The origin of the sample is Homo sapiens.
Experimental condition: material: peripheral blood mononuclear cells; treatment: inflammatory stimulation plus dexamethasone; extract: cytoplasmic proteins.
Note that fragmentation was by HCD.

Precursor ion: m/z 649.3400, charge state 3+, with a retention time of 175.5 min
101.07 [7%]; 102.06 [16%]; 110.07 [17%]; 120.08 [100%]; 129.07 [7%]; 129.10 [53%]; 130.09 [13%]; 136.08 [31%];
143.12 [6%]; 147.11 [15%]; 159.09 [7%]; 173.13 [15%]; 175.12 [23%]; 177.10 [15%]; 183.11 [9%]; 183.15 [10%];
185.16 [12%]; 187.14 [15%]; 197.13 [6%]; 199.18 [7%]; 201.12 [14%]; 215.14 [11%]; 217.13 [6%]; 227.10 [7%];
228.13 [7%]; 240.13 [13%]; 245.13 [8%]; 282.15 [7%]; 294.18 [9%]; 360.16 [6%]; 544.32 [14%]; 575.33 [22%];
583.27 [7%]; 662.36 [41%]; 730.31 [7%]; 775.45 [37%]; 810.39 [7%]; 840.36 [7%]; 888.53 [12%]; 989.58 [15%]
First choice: QAVAC[Carbamidomethyl]AEAGVTLISPFVGR
Probability correct: 0.90
Modifications: carbamidomethylation on C5
Formula: C85H140N24O26S
Precursor error: -5.6 ppm
Matched intensity: 62%
Taxon: Homo sapiens
Precursor neutral mass: 1944.998 Da
Order not shown by the fragments: Q1-E7, A8-V10, P15-G18
Annotated peaks: y1 175.12 | y5 575.33 | y6 662.36 | y7 775.45 | y8 888.53 | y9 989.58 | b7 730.31 | b3-NH3 282.15 | b6-H2O 583.27 | b9-H2O 840.36 | a1 101.07 | internal AG 129.07 | internal VT-CO 173.13 | internal VT-H2O 183.11 | internal TL-CO 187.14 | internal TL-H2O 197.13 | internal VT 201.12 | internal TL 215.14 | internal PF-CO 217.13 | internal AGV 228.13 | internal PF 245.13 | imm. E 102.06 | imm. F 120.08